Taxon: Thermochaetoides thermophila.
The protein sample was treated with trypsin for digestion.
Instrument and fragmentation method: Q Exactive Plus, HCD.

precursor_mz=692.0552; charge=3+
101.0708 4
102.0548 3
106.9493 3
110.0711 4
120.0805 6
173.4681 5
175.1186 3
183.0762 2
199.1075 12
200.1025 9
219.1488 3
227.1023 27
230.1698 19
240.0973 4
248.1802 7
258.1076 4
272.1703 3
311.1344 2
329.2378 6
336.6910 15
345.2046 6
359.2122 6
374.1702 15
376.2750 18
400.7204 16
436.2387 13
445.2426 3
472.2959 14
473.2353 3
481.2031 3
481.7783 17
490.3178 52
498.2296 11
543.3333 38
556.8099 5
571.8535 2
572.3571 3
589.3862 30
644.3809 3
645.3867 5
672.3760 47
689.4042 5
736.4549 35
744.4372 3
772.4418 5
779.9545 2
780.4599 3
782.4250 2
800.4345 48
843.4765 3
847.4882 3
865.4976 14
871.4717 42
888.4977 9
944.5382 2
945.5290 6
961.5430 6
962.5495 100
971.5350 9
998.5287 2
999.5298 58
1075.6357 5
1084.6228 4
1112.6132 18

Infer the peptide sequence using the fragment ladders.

For the precursor at m/z 692.0552 in charge state 3+, the neutral mass is 2073.144 Da.

Here is the y series, read from the C-terminus and starting from water plus a proton (19.018):
y1 376.2750: +357.2572 = K(+229.16)
y2 490.3178: +114.0428 = N
y3 589.3862: +99.0684 = V
y4 736.4549: +147.0687 = F
y5 865.4976: +129.0427 = E
y6 962.5495: +97.0519 = P
y7 1075.6357: +113.0862 = L/I
Subtracting the last y ion from MH+: 998.52 = an unresolved gap

The b series goes from the N-terminus, and its starting value is a proton (1.007):
b1 359.2122: +358.2049 = E with the terminal +229.16
b2 472.2959: +113.0837 = L/I
b3 543.3333: +71.0374 = A
b4 672.3760: +129.0427 = E
b5 800.4345: +128.0585 = Q
b6 871.4717: +71.0372 = A
b7 999.5298: +128.0581 = Q
b8 1112.6132: +113.0834 = L/I

Result: [+229.1629]-ELAEQAQLPEFVNK[+229.1629], 2073.151 Da (calculated). The ladders do not distinguish L from I.

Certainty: firm
Ions assigned:
- imm Q, 101.0708
- imm E, 102.0548
- imm F, 120.0805
- int. PE-CO, 199.1075
- int. QA, 200.1025
- int. PE, 227.1023
- whole tag, 230.1698
- int. EQ-H2O, 240.0973
- int. EQ, 258.1076
- b1, 359.2122
- int. PEF, 374.1702
- y1, 376.2750
- b2, 472.2959
- int. PEFV, 473.2353
- y6++, 481.7783
- y2, 490.3178
- b3, 543.3333
- y3-NH3, 572.3571
- y3, 589.3862
- a4, 644.3809
- b4, 672.3760
- y4, 736.4549
- a5, 772.4418
- b5-H2O, 782.4250
- b5, 800.4345
- a6, 843.4765
- y5-H2O, 847.4882
- y5, 865.4976
- b6, 871.4717
- y6-H2O, 944.5382
- y6-NH3, 945.5290
- y6, 962.5495
- a7, 971.5350
- b7, 999.5298
- y7, 1075.6357
- a8, 1084.6228
- b8, 1112.6132